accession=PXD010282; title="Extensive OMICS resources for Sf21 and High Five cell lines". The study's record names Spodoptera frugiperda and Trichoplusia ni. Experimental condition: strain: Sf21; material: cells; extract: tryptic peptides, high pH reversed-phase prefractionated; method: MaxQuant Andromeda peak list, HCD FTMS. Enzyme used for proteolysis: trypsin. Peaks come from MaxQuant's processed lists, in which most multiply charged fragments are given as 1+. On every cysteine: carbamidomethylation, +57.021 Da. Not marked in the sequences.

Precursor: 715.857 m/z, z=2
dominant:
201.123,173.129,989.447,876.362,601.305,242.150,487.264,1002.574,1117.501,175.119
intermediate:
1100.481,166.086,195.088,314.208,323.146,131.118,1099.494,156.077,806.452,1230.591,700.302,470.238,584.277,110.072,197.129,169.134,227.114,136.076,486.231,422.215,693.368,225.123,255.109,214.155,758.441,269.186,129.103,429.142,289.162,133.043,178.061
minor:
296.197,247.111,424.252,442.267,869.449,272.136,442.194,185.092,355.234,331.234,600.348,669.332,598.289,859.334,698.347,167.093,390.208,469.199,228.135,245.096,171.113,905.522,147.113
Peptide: SLLQLCDNPTNR (99%)
Modified residues: only the fixed ones
Elemental formula: C58H99N19O21S
Calculated mass: 1429.6984 Da
Cleavages seen: 9 of 11
Measured neutral mass: 1429.699 Da
Stretches of unproven order: S1-L2, C6-D7
Fragment annotation:
201.123 → b2
173.129 → a2
989.447 → y8
876.362 → y7
601.305 → y5
242.150 → internal LQ
487.264 → y4
1117.501 → y9
175.119 → y1
1100.481 → y9-NH3
314.208 → b3
1099.494 → y9-H2O
1230.591 → y10
470.238 → y4-NH3
584.277 → y5-NH3
214.155 → internal LQ-CO
289.162 → y2
133.043 → Imm-C(cam)
296.197 → b3-H2O
424.252 → b4-H2O
442.267 → b4
272.136 → y2-NH3
355.234 → internal LLQ
859.334 → y7-NH3
698.347 → b6-NH3
390.208 → y3